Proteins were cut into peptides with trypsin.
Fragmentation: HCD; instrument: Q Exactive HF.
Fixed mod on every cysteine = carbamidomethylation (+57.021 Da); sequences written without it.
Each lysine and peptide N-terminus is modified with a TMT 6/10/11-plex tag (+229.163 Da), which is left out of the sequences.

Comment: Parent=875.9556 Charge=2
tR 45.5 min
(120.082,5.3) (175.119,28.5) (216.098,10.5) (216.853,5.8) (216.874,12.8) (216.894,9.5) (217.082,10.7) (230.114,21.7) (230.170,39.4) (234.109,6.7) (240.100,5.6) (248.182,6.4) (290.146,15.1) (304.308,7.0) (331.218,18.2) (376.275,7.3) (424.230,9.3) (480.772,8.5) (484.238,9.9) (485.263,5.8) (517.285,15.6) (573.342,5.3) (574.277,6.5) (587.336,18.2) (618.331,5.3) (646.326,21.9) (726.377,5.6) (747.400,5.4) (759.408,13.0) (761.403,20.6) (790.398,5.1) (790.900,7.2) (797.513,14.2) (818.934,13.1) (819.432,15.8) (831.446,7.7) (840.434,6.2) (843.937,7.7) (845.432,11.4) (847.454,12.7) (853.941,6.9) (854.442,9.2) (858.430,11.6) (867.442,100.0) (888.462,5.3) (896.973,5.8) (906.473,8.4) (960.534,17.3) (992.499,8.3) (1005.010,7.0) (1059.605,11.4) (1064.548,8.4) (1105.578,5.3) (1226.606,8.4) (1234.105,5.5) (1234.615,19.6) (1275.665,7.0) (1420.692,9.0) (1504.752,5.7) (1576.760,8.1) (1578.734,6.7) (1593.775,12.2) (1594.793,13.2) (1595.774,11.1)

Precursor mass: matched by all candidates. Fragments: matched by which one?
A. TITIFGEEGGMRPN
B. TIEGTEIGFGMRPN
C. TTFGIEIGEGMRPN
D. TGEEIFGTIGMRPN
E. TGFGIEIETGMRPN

D, that is, TGEEIFGTIGMRPN.

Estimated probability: 99%
What each peak is: 120.082 (imm. F), 230.114 (y_2), 230.170 (cleaved tag), 331.218 (b_1), 517.285 (b_3), 574.277 (y_5), 618.331 (a_4), 646.326 (b_4), 759.408 (b_5), 761.403 (b_12++), 845.432 (y_8), 867.442 (prec-NH3++), 888.462 (b_6-H2O), 906.473 (b_6), 992.499 (y_9), 1064.548 (b_8), 1105.578 (y_10), 1234.615 (y_11), 1420.692 (y_13)